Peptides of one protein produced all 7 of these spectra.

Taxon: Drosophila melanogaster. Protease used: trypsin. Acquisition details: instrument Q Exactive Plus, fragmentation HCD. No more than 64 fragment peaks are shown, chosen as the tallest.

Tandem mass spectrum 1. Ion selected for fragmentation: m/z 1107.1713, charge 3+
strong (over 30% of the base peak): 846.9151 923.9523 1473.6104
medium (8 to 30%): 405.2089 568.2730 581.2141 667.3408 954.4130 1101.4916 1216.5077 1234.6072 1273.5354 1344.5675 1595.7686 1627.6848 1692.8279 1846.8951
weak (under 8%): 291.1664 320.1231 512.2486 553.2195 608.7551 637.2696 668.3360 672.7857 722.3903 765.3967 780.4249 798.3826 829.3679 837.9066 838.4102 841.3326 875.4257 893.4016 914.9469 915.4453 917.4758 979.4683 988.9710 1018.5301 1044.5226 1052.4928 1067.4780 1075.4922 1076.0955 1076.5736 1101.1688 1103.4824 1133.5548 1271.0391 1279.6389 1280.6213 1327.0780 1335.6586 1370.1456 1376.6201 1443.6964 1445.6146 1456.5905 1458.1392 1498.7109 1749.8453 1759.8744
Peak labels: y3 +SGK (291.17) | y4 +N (405.21) | y5 +Y (568.27) | y6 +V (667.34) | y7 +L (780.42) | y8 +H (917.48) | y9 +T (1018.53) | y10 +D (1133.55) | y11 +T (1234.61) | y12 +T (1335.66) | y12 2+ (668.34) | y13 +Y (1498.71) | y14 +P (1595.77) | y14 2+ (798.38) | y15 +P (1692.83) | y15 2+ (846.92) | y16 +G (1749.85) | y16 2+ (875.43) | y17 +P (1846.90) | y17 2+ (923.95) | y20 2+ +GAE (1052.49) | y25 2+ (1370.15) | b4 (581.21) | b6 +PY (841.33) | b7 +L (954.41) | b8 +F (1101.49) | b9 +D (1216.51) | b9 2+ (608.76) | b10 +G (1273.54) | b10 2+ (637.27) | b11 +A (1344.57) | b11 2+ (672.79) | b12 +E (1473.61) | b14 +PG (1627.68) | b23 2+ (1327.08) | b24 2+ +V (1376.62) | y15-H2O 2+ (837.91) | y17-H2O 2+ (914.95) | y17-NH3 2+ (915.45) | y18-H2O 2+ (979.47) | b12-NH3 (1456.59) | a4 (553.22) | a12 (1445.61) | parent-H2O 3+ (1101.17) | internal FDG (320.12) | internal PGPPY (512.25) | y15-H2O 2+ 13C (838.41)
Candidate sequences:
1. C(nem)TNHPYLFDGAEPGPPYTTDTHLVYNSGK (confident)

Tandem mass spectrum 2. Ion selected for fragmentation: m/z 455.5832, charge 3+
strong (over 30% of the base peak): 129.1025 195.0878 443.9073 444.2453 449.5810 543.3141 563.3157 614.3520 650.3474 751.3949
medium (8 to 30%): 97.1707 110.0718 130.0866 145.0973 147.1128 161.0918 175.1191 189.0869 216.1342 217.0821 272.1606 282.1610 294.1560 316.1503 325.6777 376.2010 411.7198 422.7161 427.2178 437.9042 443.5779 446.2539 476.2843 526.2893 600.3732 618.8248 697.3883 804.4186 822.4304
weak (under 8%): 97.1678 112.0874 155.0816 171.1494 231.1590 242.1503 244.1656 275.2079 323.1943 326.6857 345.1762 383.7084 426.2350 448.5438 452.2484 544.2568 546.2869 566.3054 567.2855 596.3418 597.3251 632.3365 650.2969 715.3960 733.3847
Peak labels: y1 +K (147.11) | y2 +K (275.21) | y4 +NS (476.28) | y5 +S (563.32) | y5 2+ (282.16) | y6 +S (650.35) | y6 2+ (325.68) | y7 +T (751.39) | y7 2+ (376.20) | y8 +A (822.43) | y8 2+ (411.72) | y12 2+ (618.82) | b2 +KS (216.13) | b3 +E (345.18) | b4 +V (444.25) | b5 +V (543.31) | b5 2+ (272.16) | b6 +A (614.35) | b7 +T (715.40) | y1-H2O (129.10) | y1-NH3 (130.09) | y5-NH3 (546.29) | y6-H2O (632.34) | y7-H2O (733.38) | y8-H2O (804.42) | y9-H2O 2+ (452.25) | y11-H2O 2+ (566.31) | b4-H2O (426.24) | b4-NH3 (427.22) | b5-NH3 (526.29) | b6-H2O (596.34) | b6-NH3 (597.33) | b7-H2O (697.39) | parent-H2O 3+ (449.58) | internal TS-CO (161.09) | internal TS (189.09) | internal SE (217.08) | internal SEV (316.15)
Candidate sequences:
1. KSEVVATSSNSKK (confident)

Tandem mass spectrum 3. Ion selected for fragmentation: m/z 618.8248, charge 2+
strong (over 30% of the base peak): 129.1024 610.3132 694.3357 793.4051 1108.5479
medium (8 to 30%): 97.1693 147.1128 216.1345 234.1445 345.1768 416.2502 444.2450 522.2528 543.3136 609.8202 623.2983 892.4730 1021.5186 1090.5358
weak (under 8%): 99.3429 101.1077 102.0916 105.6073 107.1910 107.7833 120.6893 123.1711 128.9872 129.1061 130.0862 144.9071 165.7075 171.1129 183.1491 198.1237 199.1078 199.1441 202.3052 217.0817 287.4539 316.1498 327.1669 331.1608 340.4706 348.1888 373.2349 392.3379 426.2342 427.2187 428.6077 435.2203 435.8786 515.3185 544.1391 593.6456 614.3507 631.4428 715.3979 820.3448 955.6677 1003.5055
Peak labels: y1 +K (147.11) | y2 +S (234.14) | y3 +N (348.19) | y4 +S (435.22) | y5 +S (522.25) | y6 +T (623.30) | y7 +A (694.34) | y8 +V (793.41) | y9 +V (892.47) | y10 +E (1021.52) | y11 +S (1108.55) | b2 +KS (216.13) | b3 +E (345.18) | b4 +V (444.25) | b5 +V (543.31) | b6 +A (614.35) | b7 +T (715.40) | b10 +SSN (1003.51) | b11 +S (1090.54) | y1-H2O (129.10) | y1-NH3 (130.09) | y3-NH3 (331.16) | b2-H2O (198.12) | b2-NH3 (199.11) | b3-H2O (327.17) | b4-H2O (426.23) | b4-NH3 (427.22) | a1 (101.11) | a4 (416.25) | a5 (515.32) | parent-H2O 2+ (609.82) | parent-NH3 2+ (610.31) | internal VA (171.11) | internal VV (199.14) | internal SE (217.08) | internal SEV (316.15)
Candidate sequences:
1. KSEVVATSSNSK (confident)

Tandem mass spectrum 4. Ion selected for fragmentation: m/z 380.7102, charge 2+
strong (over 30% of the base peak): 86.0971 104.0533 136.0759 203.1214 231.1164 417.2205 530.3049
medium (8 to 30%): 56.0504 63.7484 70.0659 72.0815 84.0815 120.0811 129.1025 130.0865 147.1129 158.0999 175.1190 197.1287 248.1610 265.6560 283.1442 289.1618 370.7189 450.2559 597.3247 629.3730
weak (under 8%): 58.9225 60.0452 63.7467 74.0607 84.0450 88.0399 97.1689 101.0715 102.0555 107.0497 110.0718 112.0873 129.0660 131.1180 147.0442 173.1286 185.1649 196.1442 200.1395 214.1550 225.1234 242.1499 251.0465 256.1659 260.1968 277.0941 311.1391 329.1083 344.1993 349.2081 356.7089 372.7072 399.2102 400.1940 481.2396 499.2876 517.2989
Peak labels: y1 +R (175.12) | y3 +GG (289.16) | y4 +Q (417.22) | y5 +I (530.30) | y5 2+ (265.66) | y6 +V (629.37) | b2 +MV (231.12) | b3 +I (344.20) | y4-H2O (399.21) | y4-NH3 (400.19) | a2 (203.12) | internal IQ-CO (214.16) | internal IQ (242.15) | imm. V (72.08) | imm. Q-NH3 (84.05) | imm. L/I (86.10) | imm. Q (101.07) | imm. M (104.05) | imm. R-NH3 (112.09)
Candidate sequences:
1. MVIQGGR (confident)

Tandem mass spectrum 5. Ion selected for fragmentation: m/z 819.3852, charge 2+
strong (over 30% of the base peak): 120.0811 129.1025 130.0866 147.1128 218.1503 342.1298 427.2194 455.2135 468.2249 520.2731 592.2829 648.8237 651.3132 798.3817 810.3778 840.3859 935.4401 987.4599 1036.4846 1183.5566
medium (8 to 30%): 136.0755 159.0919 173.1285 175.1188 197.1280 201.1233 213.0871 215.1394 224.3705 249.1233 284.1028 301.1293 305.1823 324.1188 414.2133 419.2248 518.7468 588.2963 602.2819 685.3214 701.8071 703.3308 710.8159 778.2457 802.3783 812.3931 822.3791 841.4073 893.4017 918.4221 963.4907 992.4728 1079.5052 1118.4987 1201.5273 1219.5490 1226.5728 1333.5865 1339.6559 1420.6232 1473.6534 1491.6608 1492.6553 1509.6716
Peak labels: y1 +K (147.11) | y2 +A (218.15) | y3 +S (305.18) | y4 +N (419.22) | y5 +T (520.27) | y6 +M (651.31) | y7 +F (798.38) | y8 +H (935.44) | y8 2+ (468.22) | y9 +T (1036.48) | y9 2+ (518.75) | y10 +F (1183.56) | y10 2+ (592.28) | y11 2+ +I (648.82) | b2 +(pyro)-QT (213.09) | b3 +E (342.13) | b4 +I (455.21) | b5 +F (602.28) | b6 +T (703.33) | b7 +H (840.39) | b8 +F (987.46) | b9 +M (1118.50) | b10 +T (1219.55) | b11 +N (1333.59) | b12 +S (1420.62) | b12 2+ (710.82) | b13 +A (1491.66) | y1-H2O (129.10) | y1-NH3 (130.09) | y2-NH3 (201.12) | y8-NH3 (918.42) | b3-H2O (324.12) | b6-H2O (685.32) | b7-H2O (822.38) | b10-H2O (1201.53) | b12-H2O 2+ (701.81) | b13-H2O (1473.65) | a4 (427.22) | a7 (812.39) | parent-H2O 2+ (810.38) | internal FT (249.12) | imm. F (120.08) | b13 13C (1492.66)
Candidate sequences:
1. (pyro)-QTEIFTHFMTNSAK (confident)

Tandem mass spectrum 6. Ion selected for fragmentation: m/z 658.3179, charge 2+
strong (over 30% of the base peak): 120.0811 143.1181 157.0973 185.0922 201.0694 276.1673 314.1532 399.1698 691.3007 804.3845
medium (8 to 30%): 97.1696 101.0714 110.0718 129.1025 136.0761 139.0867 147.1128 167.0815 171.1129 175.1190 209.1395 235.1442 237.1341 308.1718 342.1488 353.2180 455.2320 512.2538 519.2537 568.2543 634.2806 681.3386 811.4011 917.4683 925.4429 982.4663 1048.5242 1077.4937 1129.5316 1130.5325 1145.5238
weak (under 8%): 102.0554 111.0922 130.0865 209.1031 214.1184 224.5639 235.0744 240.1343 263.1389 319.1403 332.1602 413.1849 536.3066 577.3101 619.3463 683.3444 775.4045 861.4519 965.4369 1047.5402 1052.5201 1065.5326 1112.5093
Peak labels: y1 +R (175.12) | y2 +T (276.17) | y4 +QD (519.25) | y5 +D (634.28) | y6 +G (691.30) | y7 +I (804.38) | y8 +L (917.47) | y9 +C(nem) (1145.52) | b2 +AV (171.11) | b3 +C(nem) (399.17) | b4 +L (512.25) | b8 (925.44) | a2 (143.12) | internal C(nem)LI (455.23) | imm. Q (101.07)
Candidate sequences:
1. AVC(nem)LIGDQDTR (confident)

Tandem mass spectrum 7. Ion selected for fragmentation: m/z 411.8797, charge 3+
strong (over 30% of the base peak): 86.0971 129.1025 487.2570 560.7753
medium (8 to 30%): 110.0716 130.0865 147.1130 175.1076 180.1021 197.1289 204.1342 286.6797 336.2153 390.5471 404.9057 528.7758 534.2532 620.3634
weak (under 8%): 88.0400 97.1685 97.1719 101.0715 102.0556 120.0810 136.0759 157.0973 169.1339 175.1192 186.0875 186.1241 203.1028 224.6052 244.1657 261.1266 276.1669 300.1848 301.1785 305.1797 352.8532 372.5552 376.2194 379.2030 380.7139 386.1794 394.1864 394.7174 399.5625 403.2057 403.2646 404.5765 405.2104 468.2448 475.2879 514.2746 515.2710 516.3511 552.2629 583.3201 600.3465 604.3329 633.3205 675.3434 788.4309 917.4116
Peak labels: y1 +K (147.11) | y2 +G (204.13) | y6 (675.34) | y7 +I (788.43) | y7 2+ (394.72) | y9 2+ +GQ (487.26) | y10 2+ +M(ox) (560.78) | b2 +IM(ox) (261.13) | y1-H2O (129.10) | y1-NH3 (130.09) | y2-H2O (186.12) | y10-CH4SO 2+ (528.78) | y10-NH3 2+ (552.26) | b2-CH4SO (197.13) | parent-CH4SO 3+ (390.55) | imm. L/I (86.10) | imm. Q (101.07) | imm. E (102.06)
Candidate sequences:
1. IM(ox)GQIERGEGK (confident)

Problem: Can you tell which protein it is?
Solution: Chromatin-remodeling complex ATPase chain Iswi (Iswi, Q24368).

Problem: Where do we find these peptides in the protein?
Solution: QTEIFTHFMTNSAK (53-66), AVCLIGDQDTR (205-215), CTNHPYLFDGAEPGPPYTTDTHLVYNSGK (404-432), MVIQGGR (578-584), IMGQIERGEGK (855-865), KSEVVATSSNSK (1012-1023), KSEVVATSSNSKK (1012-1024).

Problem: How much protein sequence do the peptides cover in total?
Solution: Of 1027 residues, they cover 85 (8%).